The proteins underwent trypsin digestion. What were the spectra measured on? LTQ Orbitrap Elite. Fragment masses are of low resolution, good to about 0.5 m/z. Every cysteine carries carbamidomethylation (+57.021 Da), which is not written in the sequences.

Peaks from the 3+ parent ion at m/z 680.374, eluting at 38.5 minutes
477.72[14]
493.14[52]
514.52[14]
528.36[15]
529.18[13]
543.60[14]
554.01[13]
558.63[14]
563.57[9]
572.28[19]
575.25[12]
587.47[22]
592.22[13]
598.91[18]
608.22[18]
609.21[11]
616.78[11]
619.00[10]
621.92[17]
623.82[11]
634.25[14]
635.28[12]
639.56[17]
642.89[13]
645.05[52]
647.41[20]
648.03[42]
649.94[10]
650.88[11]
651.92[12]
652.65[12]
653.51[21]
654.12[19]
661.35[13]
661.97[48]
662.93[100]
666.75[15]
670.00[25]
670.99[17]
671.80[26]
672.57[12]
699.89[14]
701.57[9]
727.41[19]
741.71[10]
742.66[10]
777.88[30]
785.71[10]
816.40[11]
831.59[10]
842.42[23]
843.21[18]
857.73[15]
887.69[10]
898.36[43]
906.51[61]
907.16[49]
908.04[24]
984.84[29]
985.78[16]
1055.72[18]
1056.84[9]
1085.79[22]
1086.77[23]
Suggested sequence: VKEEAGLKVTPADITENPK - 99%
Theoretical neutral mass: 2038.0946 Da | Share of listed intensity explained: 21% | Backbone bonds with an ion: 8 of 18 | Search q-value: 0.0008 | Neutral mass: 2038.100 Da
Matched peaks: y17++ 906.51, y9++ 493.14, y15++ 777.88, b13++ 670.00, y16++ 842.42, y10 1085.79, b10 1055.72, y10++ 543.60, y7 816.40, y8 887.69, b10 isotope 1056.84, y6 701.57